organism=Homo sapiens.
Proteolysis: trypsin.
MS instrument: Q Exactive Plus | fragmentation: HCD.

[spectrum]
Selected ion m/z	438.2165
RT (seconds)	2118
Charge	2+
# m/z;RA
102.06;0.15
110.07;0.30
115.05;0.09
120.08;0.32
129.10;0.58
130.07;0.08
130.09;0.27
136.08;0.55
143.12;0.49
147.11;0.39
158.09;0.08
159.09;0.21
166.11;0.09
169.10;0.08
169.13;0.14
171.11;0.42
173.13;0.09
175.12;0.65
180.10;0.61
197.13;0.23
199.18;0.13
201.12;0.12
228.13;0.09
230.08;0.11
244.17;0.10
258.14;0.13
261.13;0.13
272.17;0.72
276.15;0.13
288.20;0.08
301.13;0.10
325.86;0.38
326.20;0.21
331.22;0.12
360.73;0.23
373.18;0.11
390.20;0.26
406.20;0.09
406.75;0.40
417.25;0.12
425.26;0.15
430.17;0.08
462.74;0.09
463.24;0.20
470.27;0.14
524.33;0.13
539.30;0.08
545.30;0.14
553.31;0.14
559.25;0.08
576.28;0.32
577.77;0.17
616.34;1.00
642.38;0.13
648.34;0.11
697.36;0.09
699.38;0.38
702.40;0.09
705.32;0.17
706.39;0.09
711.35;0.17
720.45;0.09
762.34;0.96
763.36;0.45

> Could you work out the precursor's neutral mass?
From (m/z − 1.00728) × 2 we get 874.418 Da.

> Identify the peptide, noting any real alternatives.
LGEWNEK (confidence 0.99)

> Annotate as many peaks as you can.
y(6) = 762.34, y(1)-H2O = 129.10, a(2) = 143.12, b(2) = 171.11, y(1) = 147.11, y(4) = 576.28, y(1)-NH3 = 130.09, y(3) = 390.20, imm(W) = 159.09, y(5) = 705.32, imm(E) = 102.06, y(2) = 276.15, y(2)-H2O = 258.14, y(4)-NH3 = 559.25, int(EWN) = 430.17

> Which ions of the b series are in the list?
b2.

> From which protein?
Tumor protein D54 (TPD52L2, O43399), residues 113 to 119.